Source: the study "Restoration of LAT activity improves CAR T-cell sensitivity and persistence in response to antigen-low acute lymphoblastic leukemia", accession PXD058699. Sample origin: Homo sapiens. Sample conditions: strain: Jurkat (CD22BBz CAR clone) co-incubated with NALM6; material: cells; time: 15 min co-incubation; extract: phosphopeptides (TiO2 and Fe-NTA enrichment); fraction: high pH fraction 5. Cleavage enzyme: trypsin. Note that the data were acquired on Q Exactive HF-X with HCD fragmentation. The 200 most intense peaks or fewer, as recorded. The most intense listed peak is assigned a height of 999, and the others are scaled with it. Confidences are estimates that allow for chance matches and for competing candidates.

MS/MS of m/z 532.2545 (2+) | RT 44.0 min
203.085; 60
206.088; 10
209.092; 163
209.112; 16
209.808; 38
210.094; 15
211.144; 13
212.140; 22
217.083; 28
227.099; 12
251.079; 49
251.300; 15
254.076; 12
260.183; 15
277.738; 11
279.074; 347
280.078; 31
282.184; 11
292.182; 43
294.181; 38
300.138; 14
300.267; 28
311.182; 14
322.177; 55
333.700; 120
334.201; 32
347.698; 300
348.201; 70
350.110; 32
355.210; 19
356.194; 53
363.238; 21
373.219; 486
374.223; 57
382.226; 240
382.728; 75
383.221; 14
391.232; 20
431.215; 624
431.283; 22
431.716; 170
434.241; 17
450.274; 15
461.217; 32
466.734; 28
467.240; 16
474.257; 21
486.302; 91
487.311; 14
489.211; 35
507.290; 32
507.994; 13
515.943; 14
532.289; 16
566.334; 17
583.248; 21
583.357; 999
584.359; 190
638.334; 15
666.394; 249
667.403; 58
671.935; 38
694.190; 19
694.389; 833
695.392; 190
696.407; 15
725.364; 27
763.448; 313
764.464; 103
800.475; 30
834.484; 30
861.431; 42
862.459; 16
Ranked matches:
1) MAPT[Phospho]PIPTR (0.99)
Modifications: phosphorylation on T4 | Molecular formula: C43H75N12O15PS | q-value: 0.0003 | Source protein: Drebrin (DBN1, Q16643) | Measured neutral mass: 1062.494 Da | Stretches of unproven order: P7-R9
Assigned peaks: b2+ = 203.085, internal PI = 211.144, internal PT[Phospho]-CO = 251.079, internal PT[Phospho] = 279.074, internal PT[Phospho] iso1 = 280.078, y5++ = 292.182, b3+ = 300.138, y6-H3PO4++ = 333.700, y6-H3PO4++ iso1 = 334.201, internal APT[Phospho] = 350.110, y3-H2O+ = 355.210, y3-NH3+ = 356.194, y3+ = 373.219, y3+ iso1 = 374.223, y7-H3PO4++ = 382.226, y7-H3PO4++ iso1 = 382.728, y7++ = 431.215, y7++ iso1 = 431.716, y8++ = 466.734, y8++ iso1 = 467.240, y4+ = 486.302, internal PT[Phospho]PI = 489.211, y5-NH3+ = 566.334, y5+ = 583.357, y5+ iso1 = 584.359, y6-H3PO4+ = 666.394, y6-H3PO4+ iso1 = 667.403, y7-H3PO4+ = 763.448, y8-H3PO4+ = 834.484, y7+ = 861.431